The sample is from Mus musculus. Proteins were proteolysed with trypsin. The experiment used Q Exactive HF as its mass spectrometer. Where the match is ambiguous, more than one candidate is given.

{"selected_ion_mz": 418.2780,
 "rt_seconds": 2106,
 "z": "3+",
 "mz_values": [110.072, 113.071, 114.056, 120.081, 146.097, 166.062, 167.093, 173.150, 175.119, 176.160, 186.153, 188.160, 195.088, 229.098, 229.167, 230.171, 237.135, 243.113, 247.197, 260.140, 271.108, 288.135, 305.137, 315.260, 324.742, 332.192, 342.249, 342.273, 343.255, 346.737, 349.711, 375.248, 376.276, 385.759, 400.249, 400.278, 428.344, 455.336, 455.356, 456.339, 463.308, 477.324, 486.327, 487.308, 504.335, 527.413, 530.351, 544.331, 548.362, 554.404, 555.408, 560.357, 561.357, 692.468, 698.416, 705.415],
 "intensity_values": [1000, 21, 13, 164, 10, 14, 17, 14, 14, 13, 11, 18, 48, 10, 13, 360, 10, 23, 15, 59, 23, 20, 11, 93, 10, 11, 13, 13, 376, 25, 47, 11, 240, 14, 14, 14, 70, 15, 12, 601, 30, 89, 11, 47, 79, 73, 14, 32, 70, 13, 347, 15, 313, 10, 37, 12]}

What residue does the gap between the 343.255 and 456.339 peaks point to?
Observed difference: 113.084. Matching residue: leucine or isoleucine (L/I). Residue mass: 113.084.

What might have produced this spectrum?
[TMT6plex]-LLVHGQK[TMT6plex], 99%

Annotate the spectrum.
imm H (110.072), b2 (456.339), b1 (343.255), tag ion (230.171), b3 (555.408), y3 (561.357), y1 (376.276), a1 (315.260), y2 (504.335), a3 (527.413), a2 (428.344), internal HG (195.088), y2-17 (487.308), y4(2+) (349.711), y4 (698.416), y3-17 (544.331), b4(2+) (346.737), internal HG-28 (167.093), y2-18 (486.327), b5(2+) (375.248), internal VH (237.135), b4 (692.468)

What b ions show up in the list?
b1, b2, b3, b4 and b5.